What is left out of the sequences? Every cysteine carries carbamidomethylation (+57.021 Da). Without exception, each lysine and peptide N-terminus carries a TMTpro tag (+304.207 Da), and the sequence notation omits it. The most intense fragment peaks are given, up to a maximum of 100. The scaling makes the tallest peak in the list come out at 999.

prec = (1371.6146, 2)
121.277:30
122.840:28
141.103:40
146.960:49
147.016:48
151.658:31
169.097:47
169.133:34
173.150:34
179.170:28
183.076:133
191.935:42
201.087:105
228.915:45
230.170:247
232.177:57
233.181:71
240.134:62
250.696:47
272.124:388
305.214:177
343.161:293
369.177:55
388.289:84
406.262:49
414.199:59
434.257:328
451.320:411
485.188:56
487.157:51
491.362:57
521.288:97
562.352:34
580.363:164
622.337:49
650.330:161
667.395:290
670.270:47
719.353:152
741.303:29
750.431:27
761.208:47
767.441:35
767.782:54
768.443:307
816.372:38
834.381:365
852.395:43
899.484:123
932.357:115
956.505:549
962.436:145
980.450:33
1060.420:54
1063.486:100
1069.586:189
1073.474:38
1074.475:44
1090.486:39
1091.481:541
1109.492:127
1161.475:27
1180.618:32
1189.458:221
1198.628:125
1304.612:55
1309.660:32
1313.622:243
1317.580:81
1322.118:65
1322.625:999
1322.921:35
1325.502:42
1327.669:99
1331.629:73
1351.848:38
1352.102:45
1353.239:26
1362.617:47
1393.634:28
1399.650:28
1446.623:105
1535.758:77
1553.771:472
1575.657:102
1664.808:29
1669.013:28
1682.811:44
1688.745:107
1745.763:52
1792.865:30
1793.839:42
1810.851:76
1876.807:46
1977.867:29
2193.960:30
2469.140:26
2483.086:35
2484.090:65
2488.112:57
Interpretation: ESES[+79.9663]DQEPEEEIGMTSEK
Assignment confidence: 99%
Also possible: none found
Elemental formula: C97[13C]14H179N22[15N]4O49PS; Calculated mass: 2741.2124 Da; Precursor mass error: +0.8 ppm; Matched intensity: 65%; Protein: Ankyrin-2 (Ank2, Q8C8R3); Position in protein: 1425-1442; Measured neutral mass: 2741.215 Da; Residues whose order the peaks leave open: S4-D5, P8-E9
Peak assignments: 305.214 (whole tag); 406.262 (a(1)); 434.257 (b(1)); 451.320 (y(1)); 485.188 (int. EPEE); 521.288 (b(2)); 562.352 (y(2)-H2O); 580.363 (y(2)); 622.337 (a(3)); 650.330 (b(3)); 667.395 (y(3)); 719.353 (b(4)-H3PO4); 750.431 (y(4)-H2O); 768.443 (y(4)); 834.381 (b(5)-H3PO4); 899.484 (y(5)); 932.357 (b(5)); 956.505 (y(6)); 962.436 (b(6)-H3PO4); 1060.420 (b(6)); 1069.586 (y(7)); 1091.481 (b(7)-H3PO4); 1180.618 (y(8)-H2O); 1189.458 (b(7)); 1198.628 (y(8)); 1309.660 (y(9)-H2O); 1317.580 (b(9)-H3PO4); 1322.625 (precursor-H3PO4^2); 1327.669 (y(9)); 1362.617 (precursor-H2O^2); 1446.623 (b(10)-H3PO4); 1535.758 (y(11)-H2O); 1553.771 (y(11)); 1575.657 (b(11)-H3PO4); 1664.808 (y(12)-H2O); 1682.811 (y(12)); 1688.745 (b(12)-H3PO4); 1745.763 (b(13)-H3PO4); 1792.865 (y(13)-H2O); 1793.839 (y(13)-NH3); 1876.807 (b(14)-H3PO4); 1977.867 (b(15)-H3PO4)

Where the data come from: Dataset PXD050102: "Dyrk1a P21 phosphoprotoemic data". Organism: Mus musculus. The sample: material: whole brain; time: postnatal day 21; extract: phosphopeptide immunoaffinity enrichment. For digestion, trypsin was used. Acquisition details: instrument Orbitrap Fusion, fragmentation HCD.